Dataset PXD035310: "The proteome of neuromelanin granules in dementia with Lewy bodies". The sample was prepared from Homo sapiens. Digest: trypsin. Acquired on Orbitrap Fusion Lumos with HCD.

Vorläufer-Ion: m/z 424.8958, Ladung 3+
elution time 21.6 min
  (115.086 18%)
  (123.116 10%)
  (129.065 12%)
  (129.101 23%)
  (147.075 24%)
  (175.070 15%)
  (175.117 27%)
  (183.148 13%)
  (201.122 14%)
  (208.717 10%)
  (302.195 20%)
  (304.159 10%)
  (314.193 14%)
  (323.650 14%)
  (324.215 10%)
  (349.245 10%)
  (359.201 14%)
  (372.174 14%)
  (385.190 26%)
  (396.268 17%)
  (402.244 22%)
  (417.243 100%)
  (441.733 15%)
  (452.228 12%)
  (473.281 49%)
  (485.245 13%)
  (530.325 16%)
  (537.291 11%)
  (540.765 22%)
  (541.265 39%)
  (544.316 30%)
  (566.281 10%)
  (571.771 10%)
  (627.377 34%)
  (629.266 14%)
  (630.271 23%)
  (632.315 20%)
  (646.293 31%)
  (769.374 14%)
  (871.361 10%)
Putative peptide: (cam)-AQM(ox)KNPILER (confidence 0.60); else AQM(ox)K(cam)NPILER (confidence 0.10); else anything else (confidence 0.30)
The peaks do not settle the modification site.
Measured neutral mass: 1271.666 Da
Fragment annotation for the leading candidate:
b1 129.065
y1 175.117
y2 304.159
y5 2+ 314.193
b5 2+ 323.650
b6 2+ 372.174
y3 417.243
y4 530.325
b9-NH3 2+ 541.265
y5 627.377
b5-NH3 629.266
b5 646.293